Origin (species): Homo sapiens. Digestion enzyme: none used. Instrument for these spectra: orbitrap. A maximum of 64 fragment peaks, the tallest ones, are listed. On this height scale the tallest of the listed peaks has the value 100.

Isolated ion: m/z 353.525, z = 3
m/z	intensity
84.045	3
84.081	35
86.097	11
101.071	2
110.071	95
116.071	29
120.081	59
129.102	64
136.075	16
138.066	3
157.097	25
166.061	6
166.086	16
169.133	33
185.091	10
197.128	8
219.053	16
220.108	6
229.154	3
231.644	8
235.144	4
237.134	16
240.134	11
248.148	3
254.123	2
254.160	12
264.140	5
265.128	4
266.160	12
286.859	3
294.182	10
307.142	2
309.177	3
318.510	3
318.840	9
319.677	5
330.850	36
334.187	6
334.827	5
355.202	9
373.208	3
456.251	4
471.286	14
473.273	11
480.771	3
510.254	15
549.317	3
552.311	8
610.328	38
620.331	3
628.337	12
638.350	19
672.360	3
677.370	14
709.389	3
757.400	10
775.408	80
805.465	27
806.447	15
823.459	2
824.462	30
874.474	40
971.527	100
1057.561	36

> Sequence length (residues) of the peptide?
9 residues.

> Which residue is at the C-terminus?
That is phenylalanine (F).

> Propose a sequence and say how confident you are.
SPVHKSEKF, very high, 99%

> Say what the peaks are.
imm(E-H2O) at 84.045, imm(K-NH3) at 84.081, imm(H) at 110.071, imm(F) at 120.081, a2 at 157.097, y1 at 166.086, int. PV-CO at 169.133, b2 at 185.091, int. PV at 197.128, int. VH at 237.134, int. HK at 266.160, y2 at 294.182, y5++ at 319.677, int. PVH at 334.187, int. KSEK at 473.273, y4 at 510.254, b5 at 549.317, y5 at 638.350, y6-H2O at 757.400, y6 at 775.408, y7 at 874.474, y8 at 971.527

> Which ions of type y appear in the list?
y1, y2, y4, y5, y6, y7 and y8.